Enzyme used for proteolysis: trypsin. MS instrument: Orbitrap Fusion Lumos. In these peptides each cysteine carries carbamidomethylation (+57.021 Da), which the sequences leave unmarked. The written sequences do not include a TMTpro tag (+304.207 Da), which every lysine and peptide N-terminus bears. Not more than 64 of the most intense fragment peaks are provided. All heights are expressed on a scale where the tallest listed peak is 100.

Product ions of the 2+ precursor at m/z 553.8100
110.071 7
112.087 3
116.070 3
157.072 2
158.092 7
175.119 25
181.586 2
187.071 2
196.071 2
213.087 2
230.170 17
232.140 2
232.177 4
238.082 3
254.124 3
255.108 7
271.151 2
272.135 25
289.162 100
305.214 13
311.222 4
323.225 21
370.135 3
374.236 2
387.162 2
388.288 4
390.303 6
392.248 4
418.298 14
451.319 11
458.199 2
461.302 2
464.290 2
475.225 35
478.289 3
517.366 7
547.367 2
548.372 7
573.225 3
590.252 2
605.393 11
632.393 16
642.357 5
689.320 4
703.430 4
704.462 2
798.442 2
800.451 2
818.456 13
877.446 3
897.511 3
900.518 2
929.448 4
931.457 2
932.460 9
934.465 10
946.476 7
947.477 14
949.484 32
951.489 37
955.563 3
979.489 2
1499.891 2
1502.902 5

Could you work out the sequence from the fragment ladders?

With a charge of 2+, the precursor at m/z 553.8100 amounts to 1105.605 Da as a neutral molecule.

With water plus a proton (19.018) as the starting point, the y ladder from the C-terminus reads:
y1 175.119: +156.101 = R
y2 289.162: +114.043 = N
y 475.225: +186.063 = a mass that would fit W, or A + D, or E + G
y 590.252: +115.027 = D
y 689.320: +99.068 = V
The last y ion falls 417.29 short of MH+, which corresponds to L/I with the terminal +304.21

Beginning at a proton (1.007), read the b ions from the N-terminus:
b1 418.298: +417.291 = L/I with the terminal +304.21
b2 517.366: +99.068 = V
b3 632.393: +115.027 = D
b4 703.430: +71.037 = A
b5 818.456: +115.026 = D
Last b -> MH+ - H2O (whole peptide): 270.15 = a mass that would fit N + R

The matching peptide is LVDADNR; 1105.605 Da is its calculated mass. The ladders do not distinguish L from I.

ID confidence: high, 99%
Fragment annotation:
m/z 175.119: y1
m/z 289.162: y2
m/z 475.225: y4
m/z 590.252: y5
m/z 689.320: y6
m/z 418.298: b1
m/z 517.366: b2
m/z 632.393: b3
m/z 703.430: b4
m/z 818.456: b5
m/z 158.092: y1-NH3
m/z 271.151: y2-H2O
m/z 272.135: y2-NH3
m/z 387.162: y3-NH3
m/z 458.199: y4-NH3
m/z 573.225: y5-NH3
m/z 800.451: b5-H2O
m/z 390.303: a1
m/z 187.071: int. DA
m/z 112.087: immonium R-NH3
m/z 305.214: whole tag